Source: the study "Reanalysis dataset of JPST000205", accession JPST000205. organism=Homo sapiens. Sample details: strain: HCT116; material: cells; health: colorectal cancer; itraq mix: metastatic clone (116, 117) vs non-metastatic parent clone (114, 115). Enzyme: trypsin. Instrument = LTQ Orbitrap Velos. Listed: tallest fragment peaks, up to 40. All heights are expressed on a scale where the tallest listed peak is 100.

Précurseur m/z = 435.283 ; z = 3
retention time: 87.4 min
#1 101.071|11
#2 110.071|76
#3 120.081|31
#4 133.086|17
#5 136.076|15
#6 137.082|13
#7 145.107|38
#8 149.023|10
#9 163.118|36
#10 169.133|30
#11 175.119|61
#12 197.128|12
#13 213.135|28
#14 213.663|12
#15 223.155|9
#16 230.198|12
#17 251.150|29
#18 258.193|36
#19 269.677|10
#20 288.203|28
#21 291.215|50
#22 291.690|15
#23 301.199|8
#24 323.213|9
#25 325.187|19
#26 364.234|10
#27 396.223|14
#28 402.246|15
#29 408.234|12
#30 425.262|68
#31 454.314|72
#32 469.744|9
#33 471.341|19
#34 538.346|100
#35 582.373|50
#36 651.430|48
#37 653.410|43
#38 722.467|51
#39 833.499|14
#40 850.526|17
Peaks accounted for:
- Q immonium, 101.071
- H immonium, 110.071
- whole tag, 145.107
- PV-CO internal, 169.133
- y_1+, 175.119
- PV internal, 197.128
- y_3++, 213.135
- LH-CO internal, 223.155
- a_1+, 230.198
- LH internal, 251.150
- b_1+, 258.193
- y_4++, 269.677
- y_2+, 288.203
- PVQ internal, 325.187
- LLH internal, 364.234
- PVQA internal, 396.223
- y_3-NH3+, 408.234
- y_3+, 425.262
- b_3+, 454.314
- y_4+, 538.346
- b_4+, 582.373
- y_5+, 651.430
- b_5+, 653.410
- y_6+, 722.467
- y_7-NH3+, 833.499
- y_7+, 850.526
Match: (itraq4)-IPVQALLHLR 0.99
Elemental formula: C58[13C]3H106N17[15N]O13 | Calculated monoisotopic mass: 1302.8258 Da | Matched intensity: 78% | Bonds covered: 8 of 9 | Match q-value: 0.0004 | Source protein: Guanine nucleotide-binding protein-like 1 (GNL1, P36915) | Protein positions: 451-460 | Taxon: Homo sapiens | Observed mass: 1302.827 Da